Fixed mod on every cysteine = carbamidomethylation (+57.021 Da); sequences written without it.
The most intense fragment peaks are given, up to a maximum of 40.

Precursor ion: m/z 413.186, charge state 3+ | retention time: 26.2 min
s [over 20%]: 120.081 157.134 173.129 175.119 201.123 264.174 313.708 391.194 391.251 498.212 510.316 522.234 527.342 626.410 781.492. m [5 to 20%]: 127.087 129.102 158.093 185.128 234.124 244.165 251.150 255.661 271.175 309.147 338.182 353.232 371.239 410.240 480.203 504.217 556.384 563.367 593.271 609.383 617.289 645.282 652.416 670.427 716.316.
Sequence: IHSCFAMTDR, confident
Modifications: only the fixed ones
Molecular formula: C51H80N16O16S2
Calculated mass: 1236.5380 Da
Bond coverage: 7 of 9
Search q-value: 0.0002
From protein: Acyl-Coenzyme A dehydrogenase family, member 12 (Acad12, D3Z7X0)
Protein's organism: Mus musculus
What each peak is: 175.119 y(1), 391.194 y(3), 522.234 y(4), 593.271 y(5), 251.150 b(2), 338.182 b(3), 498.212 b(4), 645.282 b(5), 716.316 b(6), 158.093 y(1)-NH3, 480.203 b(4)-H2O, 617.289 a(5), 120.081 immonium F

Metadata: The sample was prepared from Mus musculus. The digestion used trypsin. Instrument = Orbitrap Fusion Lumos; fragmentation = HCD.